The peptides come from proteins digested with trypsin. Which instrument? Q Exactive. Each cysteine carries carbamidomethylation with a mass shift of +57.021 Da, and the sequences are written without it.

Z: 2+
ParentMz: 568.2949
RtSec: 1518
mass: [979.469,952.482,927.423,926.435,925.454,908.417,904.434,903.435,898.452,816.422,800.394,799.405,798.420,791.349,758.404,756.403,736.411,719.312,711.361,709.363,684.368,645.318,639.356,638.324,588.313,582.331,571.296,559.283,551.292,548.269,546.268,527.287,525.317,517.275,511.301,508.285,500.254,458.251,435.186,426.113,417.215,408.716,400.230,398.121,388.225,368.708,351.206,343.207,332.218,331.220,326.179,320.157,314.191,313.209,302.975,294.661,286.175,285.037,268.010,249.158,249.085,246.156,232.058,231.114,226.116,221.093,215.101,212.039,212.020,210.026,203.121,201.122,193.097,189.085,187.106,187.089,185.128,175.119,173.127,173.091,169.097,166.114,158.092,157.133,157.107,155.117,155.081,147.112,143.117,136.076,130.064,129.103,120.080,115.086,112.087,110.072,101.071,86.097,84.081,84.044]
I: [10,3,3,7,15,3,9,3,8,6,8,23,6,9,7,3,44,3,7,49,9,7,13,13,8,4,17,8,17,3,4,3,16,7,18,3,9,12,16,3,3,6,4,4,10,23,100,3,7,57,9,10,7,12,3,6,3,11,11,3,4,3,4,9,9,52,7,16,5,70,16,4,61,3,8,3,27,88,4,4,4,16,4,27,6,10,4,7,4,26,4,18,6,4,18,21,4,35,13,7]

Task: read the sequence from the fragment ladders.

The 2+ precursor ion, m/z 568.2949, has neutral mass 1134.575 Da.

Start at 19.018 (water plus a proton) and follow the y series from the C-terminus:
y1 175.119: +156.101 = R
y2 331.220: +156.101 = R
y4 517.275: +186.055 = a gap (could be A + D, or E + G, in either order)
y5 588.313: +71.038 = A
y7 816.422: +228.109 = a gap (could be D + L/I, or E + V, or M + P, in either order)
Between the last y ion and the whole peptide (MH+): 319.16 = a gap (could be R + Y, in either order)

Stepping through the b ions from the N-terminus, beginning from a proton (1.007):
b2 221.093: +220.086 = a gap (could be G + Y, in either order)
b3 320.157: +99.064 = V
b4 435.186: +115.029 = D
b5 548.269: +113.083 = L/I

These steps get as far as [220.086 Da]VDLA[186.055 Da]RR, leaving the gaps open. Any L could be I.

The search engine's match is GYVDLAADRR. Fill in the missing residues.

220.086: GY, 220.085 by calculation
186.055: AD, 186.064 by calculation
The whole peptide comes to 1134.578 Da, against 1134.575 measured.

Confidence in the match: secure
Fragment annotation: 175.119 = y1, 331.220 = y2, 517.275 = y4, 588.313 = y5, 294.661 = y5(2+), 351.206 = y6(2+), 816.422 = y7, 408.716 = y7(2+), 458.251 = y8(2+), 221.093 = b2, 320.157 = b3, 435.186 = b4, 548.269 = b5, 157.107 = y1-H2O, 158.092 = y1-NH3, 313.209 = y2-H2O, 314.191 = y2-NH3, 500.254 = y4-NH3, 571.296 = y5-NH3, 684.368 = y6-NH3, 798.420 = y7-H2O, 799.405 = y7-NH3, 898.452 = y8-NH3, 193.097 = a2, 559.283 = p-H2O(2+), 157.133 = int LA-CO, 185.128 = int LA, 187.106 = int VD-CO, 215.101 = int VD, 86.097 = imm(L/I), 112.087 = imm(R-NH3), 136.076 = imm(Y)